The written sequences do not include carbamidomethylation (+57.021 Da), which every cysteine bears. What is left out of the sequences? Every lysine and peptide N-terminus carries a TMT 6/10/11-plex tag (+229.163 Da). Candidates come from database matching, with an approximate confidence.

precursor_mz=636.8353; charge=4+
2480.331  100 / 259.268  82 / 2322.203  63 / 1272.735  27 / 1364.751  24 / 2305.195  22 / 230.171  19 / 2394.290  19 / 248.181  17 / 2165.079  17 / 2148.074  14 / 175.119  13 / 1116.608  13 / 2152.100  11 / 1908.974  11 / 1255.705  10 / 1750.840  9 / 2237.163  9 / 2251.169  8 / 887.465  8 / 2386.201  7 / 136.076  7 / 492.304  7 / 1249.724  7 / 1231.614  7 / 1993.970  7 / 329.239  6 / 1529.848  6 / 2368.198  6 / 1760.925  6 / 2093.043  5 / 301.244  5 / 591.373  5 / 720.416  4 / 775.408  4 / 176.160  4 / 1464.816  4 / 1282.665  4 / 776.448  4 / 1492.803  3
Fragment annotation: b8 = 1364.751, whole tag = 230.171, y1 = 175.119, y14-CH4SO = 2152.100, b13-H2O = 2237.163, immonium Y = 136.076, b2 = 492.304, b7 = 1249.724, y8-CH4SO = 1231.614, b1 = 329.239, y11-CH4SO = 1760.925, a1 = 301.244, b3 = 591.373, b4 = 720.416, a9 = 1464.816, y4 = 776.448, b9 = 1492.803
Possible sequences:
* VYVEGKDDQM(ox)EEKDR, 99%
Share of listed intensity explained: 23% | Bonds covered: 9 of 14 | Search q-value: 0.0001 | Neutral mass: 2543.312 Da | Order not fixed by the main ion series: G5-D7, M10-E11, E12-D14

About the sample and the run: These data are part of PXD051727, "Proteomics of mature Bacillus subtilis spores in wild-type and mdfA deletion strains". The sample is from Bacillus subtilis PY79. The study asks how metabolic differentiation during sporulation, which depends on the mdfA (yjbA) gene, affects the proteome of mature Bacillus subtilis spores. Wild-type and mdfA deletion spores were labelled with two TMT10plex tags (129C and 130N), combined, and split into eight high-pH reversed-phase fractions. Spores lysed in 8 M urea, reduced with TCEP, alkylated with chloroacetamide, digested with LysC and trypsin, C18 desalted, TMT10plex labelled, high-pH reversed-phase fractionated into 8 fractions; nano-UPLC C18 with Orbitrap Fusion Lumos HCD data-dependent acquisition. Conditions of this sample: strain: PY79; material: mature spores; extract: high pH reversed-phase peptide fraction; fraction: 3. The proteins had been digested by trypsin.